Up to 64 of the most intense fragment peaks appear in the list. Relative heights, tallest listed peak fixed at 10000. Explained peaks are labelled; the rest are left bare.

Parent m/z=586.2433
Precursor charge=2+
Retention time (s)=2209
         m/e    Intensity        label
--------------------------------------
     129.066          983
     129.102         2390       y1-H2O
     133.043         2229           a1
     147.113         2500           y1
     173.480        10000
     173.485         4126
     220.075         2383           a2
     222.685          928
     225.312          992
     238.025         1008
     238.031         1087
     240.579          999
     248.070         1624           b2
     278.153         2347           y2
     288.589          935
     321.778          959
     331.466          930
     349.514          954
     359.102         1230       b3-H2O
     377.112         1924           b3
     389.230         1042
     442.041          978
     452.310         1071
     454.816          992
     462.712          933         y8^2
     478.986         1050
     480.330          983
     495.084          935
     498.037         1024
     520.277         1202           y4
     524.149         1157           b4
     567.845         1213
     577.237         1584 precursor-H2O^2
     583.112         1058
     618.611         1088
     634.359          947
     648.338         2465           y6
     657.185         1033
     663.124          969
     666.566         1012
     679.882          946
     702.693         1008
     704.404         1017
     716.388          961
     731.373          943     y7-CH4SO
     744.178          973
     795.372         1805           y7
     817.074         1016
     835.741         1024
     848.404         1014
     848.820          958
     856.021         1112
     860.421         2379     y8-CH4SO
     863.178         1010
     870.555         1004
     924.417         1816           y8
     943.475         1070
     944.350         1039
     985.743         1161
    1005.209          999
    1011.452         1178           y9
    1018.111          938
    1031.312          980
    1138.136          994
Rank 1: C[Carbamidomethyl]SEM[Oxidation]GAELMK
Confidence: very high, 99%
Modified residues: carbamidomethylation on C1 and oxidation on M4; Formula: C45H78N12O18S3; Calculated mass: 1170.4719 Da; Intensity explained: 35%; Bond coverage: 7 of 9; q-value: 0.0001; Neutral mass: 1170.472 Da

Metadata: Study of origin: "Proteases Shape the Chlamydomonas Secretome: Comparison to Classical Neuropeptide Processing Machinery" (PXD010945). The biological material was derived from Chlamydomonas reinhardtii. Sample conditions: material: soluble secretome of mating gametes; extract: SDS-PAGE gel slice, tryptic digest. Digestion: trypsin. The measurements used Orbitrap Fusion as the mass spectrometer and HCD for fragmentation.